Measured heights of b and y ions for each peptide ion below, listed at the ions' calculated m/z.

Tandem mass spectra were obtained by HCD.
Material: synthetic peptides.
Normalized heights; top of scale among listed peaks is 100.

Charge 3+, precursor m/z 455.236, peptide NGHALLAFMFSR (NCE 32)
- (824.441, 13%) [b8]
- (758.365, 20%) [y6]
- (687.328, 53%) [y5]
- (677.373, 46%) [b7]
- (606.336, 39%) [b6]
- (540.260, 96%) [y4]
- (493.252, 38%) [b5]
- (409.219, 100%) [y3]
- (380.168, 24%) [b4]
- (344.168, 3%) [y5++]
- (309.131, 11%) [b3]
- (262.151, 17%) [y2]
- (175.119, 32%) [y1]

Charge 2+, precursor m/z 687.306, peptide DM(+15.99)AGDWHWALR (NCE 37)
- (1111.543, 60%) [y9]
- (1040.506, 64%) [y8]
- (983.485, 18%) [y7]
- (868.458, 71%) [y6]
- (682.378, 67%) [y5]
- (545.319, 100%) [y4]
- (520.757, 15%) [y8++]
- (434.732, 20%) [y6++]
- (359.240, 44%) [y3]
- (341.693, 16%) [y5++]
- (334.107, 12%) [b3]
- (288.203, 20%) [y2]
- (263.070, 58%) [b2]
- (175.119, 66%) [y1]

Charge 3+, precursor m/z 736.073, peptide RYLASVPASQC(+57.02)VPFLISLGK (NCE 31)
- (1332.673, 12%) [b12]
- (1261.697, 3%) [y11]
- (1233.604, 6%) [b11]
- (1133.639, 19%) [y10]
- (1073.574, 15%) [b10]
- (973.608, 16%) [y9]
- (945.515, 19%) [b9]
- (945.501, 19%) [b17++]
- (887.482, 4%) [y17++]
- (874.540, 95%) [y8]
- (858.483, 23%) [b8]
- (777.487, 3%) [y7]
- (758.913, 8%) [y14++]
- (715.366, 3%) [b13++]
- (690.393, 100%) [b6]
- (631.352, 20%) [y11++]
- (630.419, 7%) [y6]
- (617.306, 16%) [b11++]
- (591.325, 10%) [b5]
- (537.291, 3%) [b10++]
- (517.334, 12%) [y5]
- (504.293, 4%) [b4]
- (473.261, 3%) [b9++]
- (437.773, 25%) [y8++]
- (429.745, 5%) [b8++]
- (404.250, 25%) [y4]
- (394.227, 8%) [b7++]
- (345.700, 2%) [b6++]
- (317.218, 5%) [y3]
- (217.132, 11%) [b3++]
- (204.134, 10%) [y2]
- (147.113, 11%) [y1]

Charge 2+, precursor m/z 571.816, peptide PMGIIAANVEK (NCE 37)
- (1045.571, 22%) [y10]
- (914.531, 40%) [y9]
- (867.476, 1%) [b9]
- (857.509, 5%) [y8]
- (768.407, 5%) [b8]
- (744.425, 43%) [y7]
- (654.364, 6%) [b7]
- (631.341, 46%) [y6]
- (583.327, 7%) [b6]
- (560.304, 31%) [y5]
- (523.289, 6%) [y10++]
- (512.290, 7%) [b5]
- (489.267, 27%) [y4]
- (399.206, 25%) [b4]
- (375.224, 19%) [y3]
- (286.122, 100%) [b3]
- (276.155, 22%) [y2]
- (229.101, 46%) [b2]
- (147.113, 22%) [y1]

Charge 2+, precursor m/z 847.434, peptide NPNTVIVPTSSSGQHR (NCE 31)
- (1482.766, 3%) [y14]
- (1368.723, 12%) [y13]
- (1267.675, 15%) [y12]
- (1168.607, 46%) [y11]
- (1055.523, 39%) [y10]
- (956.454, 100%) [y9]
- (859.402, 3%) [y8]
- (790.413, 1%) [y15++]
- (758.354, 2%) [y7]
- (738.414, 3%) [b7]
- (671.322, 1%) [y6]
- (639.346, 9%) [b6]
- (584.290, 1%) [y5]
- (528.265, 1%) [y10++]
- (526.262, 11%) [b5]
- (497.258, 1%) [y4]
- (478.731, 3%) [y9++]
- (427.194, 10%) [b4]
- (326.146, 3%) [b3]
- (312.178, 2%) [y2]
- (212.103, 10%) [b2]
- (175.119, 4%) [y1]

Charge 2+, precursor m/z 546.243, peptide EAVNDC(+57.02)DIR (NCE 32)
- (962.436, 3%) [y8]
- (891.399, 31%) [y7]
- (792.331, 100%) [y6]
- (678.288, 43%) [y5]
- (563.261, 30%) [y4]
- (529.225, 1%) [b5]
- (446.203, 3%) [y7++]
- (414.198, 1%) [b4]
- (403.230, 11%) [y3]
- (396.669, 5%) [y6++]
- (339.647, 1%) [y5++]
- (300.155, 3%) [b3]
- (288.203, 55%) [y2]
- (201.087, 39%) [b2]
- (175.119, 17%) [y1]

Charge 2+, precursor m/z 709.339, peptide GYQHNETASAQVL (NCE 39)
- (1187.508, 26%) [b11]
- (1059.449, 45%) [b10]
- (988.412, 48%) [b9]
- (901.380, 66%) [b8]
- (830.343, 61%) [b7]
- (729.295, 100%) [b6]
- (600.253, 76%) [b5]
- (530.228, 4%) [b10++]
- (494.710, 11%) [b9++]
- (486.210, 78%) [b4]
- (451.194, 15%) [b8++]
- (415.675, 11%) [b7++]
- (349.151, 16%) [b3]
- (231.170, 80%) [y2]
- (221.092, 18%) [b2]
- (132.102, 60%) [y1]

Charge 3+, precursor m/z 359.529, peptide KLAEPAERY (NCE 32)
- (635.315, 24%) [y5]
- (538.262, 100%) [y4]
- (467.225, 73%) [y3]
- (442.266, 44%) [b4]
- (338.182, 33%) [y2]
- (318.161, 15%) [y5++]
- (313.223, 24%) [b3]
- (182.081, 22%) [y1]

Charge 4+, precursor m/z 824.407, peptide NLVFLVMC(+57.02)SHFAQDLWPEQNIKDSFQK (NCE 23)
- (1333.675, 11%) [y11]
- (1107.579, 7%) [y9]
- (1064.527, 16%) [b9]
- (1023.165, 67%) [y25+++]
- (990.142, 100%) [y24+++]
- (979.521, 4%) [y8]
- (973.984, 5%) [y16++]
- (941.119, 39%) [y23+++]
- (903.425, 40%) [y22+++]
- (870.402, 35%) [y21+++]
- (831.892, 5%) [b14++]
- (826.722, 9%) [y20+++]
- (816.923, 8%) [y13++]
- (773.378, 5%) [y19+++]
- (760.381, 16%) [y12++]
- (752.394, 5%) [y6]
- (686.424, 7%) [b6]
- (667.341, 35%) [y11++]
- (587.355, 5%) [b5]
- (554.293, 7%) [y9++]
- (509.272, 5%) [y4]
- (474.271, 13%) [b4]
- (327.203, 77%) [b3]
- (228.134, 68%) [b2]
- (147.113, 7%) [y1]

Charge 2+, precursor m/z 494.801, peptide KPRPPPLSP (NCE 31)
- (873.531, 40%) [b8]
- (786.498, 74%) [b7]
- (607.345, 19%) [y6]
- (437.269, 51%) [b8++]
- (393.753, 25%) [b7++]
- (337.211, 44%) [b6++]
- (288.684, 13%) [b5++]
- (203.103, 91%) [y2]
- (116.071, 100%) [y1]

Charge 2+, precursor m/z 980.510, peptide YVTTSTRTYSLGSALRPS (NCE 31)
- (927.989, 22%) [b17++]
- (887.495, 21%) [y9]
- (879.463, 98%) [b16++]
- (704.881, 14%) [y13++]
- (687.378, 29%) [y7]
- (654.357, 12%) [y12++]
- (543.325, 12%) [y5]
- (364.187, 15%) [b3]
- (359.204, 11%) [y3]
- (263.139, 62%) [b2]
- (203.103, 100%) [y2]

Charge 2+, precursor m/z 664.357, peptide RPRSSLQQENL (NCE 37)
- (1171.607, 31%) [y10]
- (953.528, 17%) [b8]
- (697.410, 14%) [b6]
- (598.810, 82%) [b10++]
- (541.789, 100%) [b9++]
- (477.267, 35%) [b8++]
- (413.238, 39%) [b7++]
- (254.161, 20%) [b2]
- (132.102, 11%) [y1]

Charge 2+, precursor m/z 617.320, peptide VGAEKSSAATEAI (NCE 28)
- (1134.564, 5%) [y12]
- (1102.537, 24%) [b12]
- (1077.542, 2%) [y11]
- (1031.500, 49%) [b11]
- (1006.505, 3%) [y10]
- (902.458, 35%) [b10]
- (877.463, 4%) [y9]
- (801.410, 45%) [b9]
- (749.368, 1%) [y8]
- (730.373, 17%) [b8]
- (659.336, 5%) [b7]
- (572.304, 4%) [b6]
- (551.772, 43%) [b12++]
- (539.275, 1%) [y11++]
- (516.254, 100%) [b11++]
- (504.266, 2%) [y5]
- (485.272, 5%) [b5]
- (451.733, 35%) [b10++]
- (433.229, 7%) [y4]
- (401.209, 9%) [b9++]
- (365.690, 1%) [b8++]
- (357.177, 11%) [b4]
- (332.182, 9%) [y3]
- (228.134, 8%) [b3]
- (203.139, 73%) [y2]
- (157.097, 13%) [b2]
- (132.102, 34%) [y1]